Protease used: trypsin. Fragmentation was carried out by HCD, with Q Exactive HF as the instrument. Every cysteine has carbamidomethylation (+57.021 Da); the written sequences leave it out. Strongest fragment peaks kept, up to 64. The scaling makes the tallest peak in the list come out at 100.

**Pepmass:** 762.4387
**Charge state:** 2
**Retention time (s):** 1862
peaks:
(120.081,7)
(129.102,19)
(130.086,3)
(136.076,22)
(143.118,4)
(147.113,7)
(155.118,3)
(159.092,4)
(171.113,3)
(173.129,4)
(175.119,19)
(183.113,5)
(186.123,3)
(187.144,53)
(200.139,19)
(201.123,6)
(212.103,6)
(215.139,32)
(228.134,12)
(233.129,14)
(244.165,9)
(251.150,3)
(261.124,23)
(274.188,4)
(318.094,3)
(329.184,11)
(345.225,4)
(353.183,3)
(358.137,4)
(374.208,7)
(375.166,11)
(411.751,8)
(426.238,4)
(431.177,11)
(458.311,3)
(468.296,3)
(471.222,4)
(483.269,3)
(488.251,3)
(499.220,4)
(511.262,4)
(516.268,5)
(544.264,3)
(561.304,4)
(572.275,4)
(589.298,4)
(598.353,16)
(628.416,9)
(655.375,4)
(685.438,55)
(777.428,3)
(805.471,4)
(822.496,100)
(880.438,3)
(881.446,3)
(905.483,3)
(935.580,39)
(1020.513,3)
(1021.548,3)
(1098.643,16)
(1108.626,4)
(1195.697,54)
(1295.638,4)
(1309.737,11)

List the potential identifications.
* TLNPYIHGGILAVR [99%]

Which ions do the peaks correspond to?
y8 822.50; y7 685.44; y11 1195.70; a2 187.14; y9 935.58; b2 215.14; int(PY) 261.12; imm. Y 136.08; int(LN-CO) 200.14; y1 175.12; y10 1098.64; y11(2+) 598.35; int(PY-CO) 233.13; int(LN) 228.13; int(NPY) 375.17; b3 329.18; y12 1309.74; y6 628.42; y8(2+) 411.75; int(PYI) 374.21; int(NP) 212.10; b5 589.30; b5-NH3 572.28; a5 561.30; y2 274.19; y3 345.23; int(GI-CO) 143.12; y12(2+) 655.38; y8-NH3 805.47; b4 426.24; y4 458.31; int(LNPY) 488.25; y9(2+) 468.30; int(IH) 251.15; int(GI) 171.11

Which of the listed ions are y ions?
y1, y2, y3, y4, y6, y7, y8, y9, y10, y11 and y12.

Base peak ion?
What appears at m/z 822.496 is y8, namely the last 8 residues (HGGILAVR), charge 1+.

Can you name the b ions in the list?
b2, b3, b4 and b5.